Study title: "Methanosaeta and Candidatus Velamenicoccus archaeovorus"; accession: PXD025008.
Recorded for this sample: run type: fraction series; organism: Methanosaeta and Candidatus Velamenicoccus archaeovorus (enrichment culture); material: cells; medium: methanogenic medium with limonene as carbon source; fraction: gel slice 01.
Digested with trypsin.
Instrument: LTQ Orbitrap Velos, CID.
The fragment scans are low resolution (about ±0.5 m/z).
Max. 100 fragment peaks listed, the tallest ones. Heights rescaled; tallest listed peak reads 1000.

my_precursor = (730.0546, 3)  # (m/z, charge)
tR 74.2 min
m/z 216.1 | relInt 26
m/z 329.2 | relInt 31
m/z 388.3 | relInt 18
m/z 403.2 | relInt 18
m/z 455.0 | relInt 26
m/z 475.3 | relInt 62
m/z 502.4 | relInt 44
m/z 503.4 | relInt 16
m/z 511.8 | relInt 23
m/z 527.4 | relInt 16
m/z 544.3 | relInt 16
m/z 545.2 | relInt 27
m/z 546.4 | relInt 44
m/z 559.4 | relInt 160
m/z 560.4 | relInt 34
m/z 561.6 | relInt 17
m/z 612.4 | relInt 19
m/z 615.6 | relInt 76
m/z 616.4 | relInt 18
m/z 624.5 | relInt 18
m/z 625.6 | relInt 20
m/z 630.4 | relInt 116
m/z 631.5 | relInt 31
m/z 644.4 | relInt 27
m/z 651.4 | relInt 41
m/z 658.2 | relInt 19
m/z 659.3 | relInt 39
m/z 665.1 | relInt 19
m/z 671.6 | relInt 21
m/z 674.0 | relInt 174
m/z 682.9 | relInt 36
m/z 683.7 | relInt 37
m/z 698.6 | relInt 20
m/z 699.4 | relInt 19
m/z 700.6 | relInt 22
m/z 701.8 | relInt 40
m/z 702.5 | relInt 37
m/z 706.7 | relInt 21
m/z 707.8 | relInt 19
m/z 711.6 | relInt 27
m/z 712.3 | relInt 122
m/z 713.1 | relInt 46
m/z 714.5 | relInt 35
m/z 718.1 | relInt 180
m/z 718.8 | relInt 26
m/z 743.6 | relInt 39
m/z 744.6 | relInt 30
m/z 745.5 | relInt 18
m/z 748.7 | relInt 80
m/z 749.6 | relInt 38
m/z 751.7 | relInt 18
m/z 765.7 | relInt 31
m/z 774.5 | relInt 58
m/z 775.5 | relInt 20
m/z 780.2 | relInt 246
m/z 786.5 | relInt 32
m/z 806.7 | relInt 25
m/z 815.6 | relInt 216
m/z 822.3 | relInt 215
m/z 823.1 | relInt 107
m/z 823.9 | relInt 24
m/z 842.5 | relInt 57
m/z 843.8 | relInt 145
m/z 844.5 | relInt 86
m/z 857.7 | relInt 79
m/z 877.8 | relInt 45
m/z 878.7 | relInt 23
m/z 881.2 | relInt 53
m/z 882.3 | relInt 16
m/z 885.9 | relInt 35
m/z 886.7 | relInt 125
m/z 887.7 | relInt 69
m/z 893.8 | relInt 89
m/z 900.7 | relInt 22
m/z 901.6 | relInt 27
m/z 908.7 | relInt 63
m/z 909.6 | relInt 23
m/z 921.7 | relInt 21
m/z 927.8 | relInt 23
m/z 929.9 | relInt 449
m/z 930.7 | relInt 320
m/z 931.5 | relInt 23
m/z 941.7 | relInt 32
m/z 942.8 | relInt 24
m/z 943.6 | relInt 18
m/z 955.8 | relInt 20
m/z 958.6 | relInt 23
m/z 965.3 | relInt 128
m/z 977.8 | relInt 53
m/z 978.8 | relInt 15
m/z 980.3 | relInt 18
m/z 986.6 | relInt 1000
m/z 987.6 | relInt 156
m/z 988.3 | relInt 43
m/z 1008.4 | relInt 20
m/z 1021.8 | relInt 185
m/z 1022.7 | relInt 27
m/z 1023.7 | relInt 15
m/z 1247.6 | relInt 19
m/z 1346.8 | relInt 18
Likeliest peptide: TQDAEVGDGTTTAVVLAGELLK
Confidence: probable, 90%
Alternative assignments: none
Monoisotopic mass: 2187.1271 Da
Share of listed intensity explained: 30%
Backbone bonds with an ion: 11 of 21
Precursor neutral mass: 2187.142 Da
Fragment assignments: y4 at 502.4; y5 at 559.4; y6 at 630.4; y7 at 743.6; y8 at 842.5; y9 at 941.7; y17^2 at 822.3; y18^2 at 886.7; b5 at 545.2; b6 at 644.4; b14^2 at 674.0; b16^2 at 780.2; b17^2 at 815.6; b18^2 at 843.8; b20^2 at 965.3; b21^2 at 1021.8; y4 isotope at 503.4; y5 isotope at 560.4; y6 isotope at 631.5; y9 isotope at 942.8